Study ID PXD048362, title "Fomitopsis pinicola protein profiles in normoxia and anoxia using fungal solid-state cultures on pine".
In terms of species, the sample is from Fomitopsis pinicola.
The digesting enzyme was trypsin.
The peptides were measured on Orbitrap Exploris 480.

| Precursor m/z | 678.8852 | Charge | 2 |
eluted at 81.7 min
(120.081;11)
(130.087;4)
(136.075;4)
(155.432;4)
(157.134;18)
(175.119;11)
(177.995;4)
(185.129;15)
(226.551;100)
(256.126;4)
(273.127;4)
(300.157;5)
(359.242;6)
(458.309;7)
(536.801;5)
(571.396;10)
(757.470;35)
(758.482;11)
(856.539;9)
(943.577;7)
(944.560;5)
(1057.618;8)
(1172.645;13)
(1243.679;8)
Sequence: LADNSVWLVIAR
Chance of being right: 0.99
Mods: none
Molecular formula: C62H101N17O17
Calculated mass: 1355.7561 Da
Bonds covered: 10 of 11
Observed mass: 1355.756 Da
Identified fragments: [(157.134, "a2"), (175.119, "y1"), (185.129, "b2"), (300.157, "b3"), (359.242, "y3"), (458.309, "y4"), (571.396, "y5"), (757.470, "y6"), (856.539, "y7"), (943.577, "y8"), (1057.618, "y9"), (1172.645, "y10"), (1243.679, "y11")]